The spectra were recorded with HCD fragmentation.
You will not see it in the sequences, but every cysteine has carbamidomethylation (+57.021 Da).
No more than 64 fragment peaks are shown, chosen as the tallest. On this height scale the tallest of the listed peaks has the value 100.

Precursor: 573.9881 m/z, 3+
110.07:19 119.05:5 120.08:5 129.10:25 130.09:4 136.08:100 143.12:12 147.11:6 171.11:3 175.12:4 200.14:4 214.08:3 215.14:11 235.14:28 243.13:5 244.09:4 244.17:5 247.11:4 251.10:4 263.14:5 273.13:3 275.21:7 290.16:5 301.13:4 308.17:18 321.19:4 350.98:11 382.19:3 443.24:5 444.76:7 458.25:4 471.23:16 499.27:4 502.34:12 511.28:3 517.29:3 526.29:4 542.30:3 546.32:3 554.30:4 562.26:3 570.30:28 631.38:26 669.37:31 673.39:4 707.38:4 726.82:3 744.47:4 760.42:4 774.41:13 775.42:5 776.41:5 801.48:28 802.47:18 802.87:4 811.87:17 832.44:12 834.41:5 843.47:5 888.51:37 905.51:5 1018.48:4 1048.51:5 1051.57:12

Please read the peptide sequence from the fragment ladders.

Precursor m/z 573.9881 at 3+ works out to 1718.942 Da neutral mass.

y series (read from the C-terminus; start 19.018, water plus a proton):
y1 147.11: +128.09 = K
y2 275.21: +128.10 = K
y4 502.34: +227.13 = perhaps A + R, or L/I + N, or Q + V (order unknown)
y5 631.38: +129.04 = E
y6 744.47: +113.09 = L/I
y7 801.48: +57.01 = G
y8 888.51: +87.03 = S
Intact peptide (MH+) less the final y ion: 831.44 = a gap (residues unknown)

b series, N-terminal end first, starting from the mass of a proton (1.007):
b2 171.11: +170.10 = perhaps A + V, or G + L/I (order unknown)
b3 308.17: +137.06 = H
b4 471.23: +163.06 = Y
b5 570.30: +99.07 = V
b6 669.37: +99.07 = V
b7 832.44: +163.07 = Y

These steps get as far as <170.10>HYVVYSGLE<227.13>KK, leaving the gaps open. Any L could be I.

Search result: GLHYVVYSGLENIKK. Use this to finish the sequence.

170.10: GL, 170.106 by calculation
227.13: NI, 227.127 by calculation
Whole peptide: calculated 1718.936 Da, measured 1718.942.

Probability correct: 99%
Peak assignments: 110.07 is imm(H) | 129.10 is y1-H2O | 130.09 is y1-NH3 | 136.08 is imm(Y) | 143.12 is a2 | 147.11 is y1 | 171.11 is b2 | 215.14 is int. LE-CO | 235.14 is int. YV-CO | 243.13 is int. LE | 244.09 is int. EN | 251.10 is int. YS | 263.14 is int. YV | 273.13 is int. HY-CO | 275.21 is y2 | 290.16 is b3-H2O | 301.13 is int. HY | 308.17 is b3 | 443.24 is a4 | 444.76 is y8²⁺ | 471.23 is b4 | 502.34 is y4 | 517.29 is y9-H2O²⁺ | 526.29 is y9²⁺ | 542.30 is a5 | 570.30 is b5 | 631.38 is y5 | 669.37 is b6 | 744.47 is y6 | 775.42 is y13²⁺ | 801.48 is y7 | 832.44 is b7 | 888.51 is y8